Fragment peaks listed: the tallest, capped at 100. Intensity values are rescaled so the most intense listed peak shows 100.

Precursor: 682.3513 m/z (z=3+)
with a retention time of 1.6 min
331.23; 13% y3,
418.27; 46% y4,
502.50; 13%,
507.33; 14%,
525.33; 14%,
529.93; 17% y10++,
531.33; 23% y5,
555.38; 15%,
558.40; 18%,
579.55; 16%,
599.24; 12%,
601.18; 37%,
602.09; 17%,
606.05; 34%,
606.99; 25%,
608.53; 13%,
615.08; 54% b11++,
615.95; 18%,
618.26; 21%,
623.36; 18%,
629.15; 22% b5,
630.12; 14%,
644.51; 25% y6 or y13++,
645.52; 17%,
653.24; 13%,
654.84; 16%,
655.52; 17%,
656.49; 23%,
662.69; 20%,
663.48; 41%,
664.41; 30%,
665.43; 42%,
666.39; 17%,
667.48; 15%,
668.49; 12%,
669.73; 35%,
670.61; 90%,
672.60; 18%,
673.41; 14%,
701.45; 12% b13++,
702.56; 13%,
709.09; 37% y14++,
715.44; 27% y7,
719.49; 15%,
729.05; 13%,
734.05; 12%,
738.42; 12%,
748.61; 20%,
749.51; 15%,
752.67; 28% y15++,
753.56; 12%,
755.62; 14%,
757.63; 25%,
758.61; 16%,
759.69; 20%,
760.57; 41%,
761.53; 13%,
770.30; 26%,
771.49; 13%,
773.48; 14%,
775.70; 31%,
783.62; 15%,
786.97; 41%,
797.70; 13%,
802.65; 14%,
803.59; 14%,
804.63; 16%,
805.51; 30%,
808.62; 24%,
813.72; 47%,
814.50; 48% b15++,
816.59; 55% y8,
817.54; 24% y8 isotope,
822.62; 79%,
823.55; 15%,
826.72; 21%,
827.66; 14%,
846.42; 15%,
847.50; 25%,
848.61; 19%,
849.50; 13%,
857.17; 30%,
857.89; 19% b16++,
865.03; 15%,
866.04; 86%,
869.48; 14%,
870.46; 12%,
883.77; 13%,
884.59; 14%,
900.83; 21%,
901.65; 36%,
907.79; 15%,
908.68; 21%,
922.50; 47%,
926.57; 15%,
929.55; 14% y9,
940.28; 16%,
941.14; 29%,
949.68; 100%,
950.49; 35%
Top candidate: QHEFSQ(deam)ATGELTALLSAIK (50%) or Q(deam)HEFSQATGELTALLSAIK (45%)

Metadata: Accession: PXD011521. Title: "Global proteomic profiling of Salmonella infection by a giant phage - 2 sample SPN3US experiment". Protein digestion was performed with trypsin. MS used: LTQ Orbitrap Velos. Fragment tolerance: 0.5 m/z.